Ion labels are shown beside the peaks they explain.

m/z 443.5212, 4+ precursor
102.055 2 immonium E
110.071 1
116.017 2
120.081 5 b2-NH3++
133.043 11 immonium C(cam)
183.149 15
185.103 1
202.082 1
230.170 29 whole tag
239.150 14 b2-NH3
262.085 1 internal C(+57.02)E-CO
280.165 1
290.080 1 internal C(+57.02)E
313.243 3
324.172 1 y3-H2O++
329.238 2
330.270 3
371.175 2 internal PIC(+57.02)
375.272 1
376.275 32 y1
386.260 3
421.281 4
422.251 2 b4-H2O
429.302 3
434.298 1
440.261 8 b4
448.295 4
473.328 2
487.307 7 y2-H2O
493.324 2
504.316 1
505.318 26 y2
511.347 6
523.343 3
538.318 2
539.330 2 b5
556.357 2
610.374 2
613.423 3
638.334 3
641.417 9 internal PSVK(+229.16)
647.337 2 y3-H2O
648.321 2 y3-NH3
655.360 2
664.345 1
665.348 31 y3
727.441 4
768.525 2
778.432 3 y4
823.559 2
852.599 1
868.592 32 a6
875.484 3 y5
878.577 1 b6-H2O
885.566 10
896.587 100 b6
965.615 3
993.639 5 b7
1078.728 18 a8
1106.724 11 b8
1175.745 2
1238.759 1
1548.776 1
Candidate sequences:
  VRPSVK(+229.16)PIC(+57.02)EK(+229.16) [0.99]
Modifications: a TMT 6/10/11-plex tag on K6, carbamidomethylation on C9 and a TMT 6/10/11-plex tag on K11 | Elemental formula: C73[13C]8H141N19[15N]2O20S | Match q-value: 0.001 | Observed mass: 1770.056 Da

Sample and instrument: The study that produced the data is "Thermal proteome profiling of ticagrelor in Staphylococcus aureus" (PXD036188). Organism of origin: Staphylococcus aureus. Sample details: tmt mix: ticagrelor doses and temperatures (2D thermal proteome profiling). Protease used: trypsin. The spectra were recorded on Q Exactive.